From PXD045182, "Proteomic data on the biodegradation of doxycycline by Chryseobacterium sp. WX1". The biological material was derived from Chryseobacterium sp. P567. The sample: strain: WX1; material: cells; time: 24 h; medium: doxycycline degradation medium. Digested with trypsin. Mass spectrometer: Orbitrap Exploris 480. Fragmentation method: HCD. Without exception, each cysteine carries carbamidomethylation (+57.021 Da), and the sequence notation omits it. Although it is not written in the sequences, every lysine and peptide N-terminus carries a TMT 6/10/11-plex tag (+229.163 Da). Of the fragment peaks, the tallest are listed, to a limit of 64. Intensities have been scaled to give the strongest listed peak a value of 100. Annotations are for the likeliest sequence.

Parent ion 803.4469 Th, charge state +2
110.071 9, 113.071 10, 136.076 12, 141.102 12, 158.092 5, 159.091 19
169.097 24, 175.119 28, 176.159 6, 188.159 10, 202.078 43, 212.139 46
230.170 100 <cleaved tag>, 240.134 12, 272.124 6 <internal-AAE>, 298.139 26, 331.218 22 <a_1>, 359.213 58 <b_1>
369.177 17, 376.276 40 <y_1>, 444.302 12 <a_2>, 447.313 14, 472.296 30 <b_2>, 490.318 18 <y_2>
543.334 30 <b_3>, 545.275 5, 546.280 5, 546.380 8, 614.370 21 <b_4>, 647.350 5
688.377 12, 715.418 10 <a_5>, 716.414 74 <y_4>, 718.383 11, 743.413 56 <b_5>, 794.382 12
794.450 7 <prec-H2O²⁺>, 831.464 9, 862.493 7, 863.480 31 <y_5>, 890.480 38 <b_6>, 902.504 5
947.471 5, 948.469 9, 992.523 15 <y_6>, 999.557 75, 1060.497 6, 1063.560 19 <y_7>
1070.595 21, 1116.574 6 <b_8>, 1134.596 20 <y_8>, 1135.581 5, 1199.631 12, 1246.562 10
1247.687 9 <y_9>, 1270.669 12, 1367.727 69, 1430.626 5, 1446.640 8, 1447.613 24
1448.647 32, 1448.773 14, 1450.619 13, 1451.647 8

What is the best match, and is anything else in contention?
#1 EIAAEFPENK (prob. 0.99)

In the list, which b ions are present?
b1, b2, b3, b4, b5, b6 and b8.

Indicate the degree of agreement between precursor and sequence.
Error in ppm: -1.4 (calculated m/z 803.4481).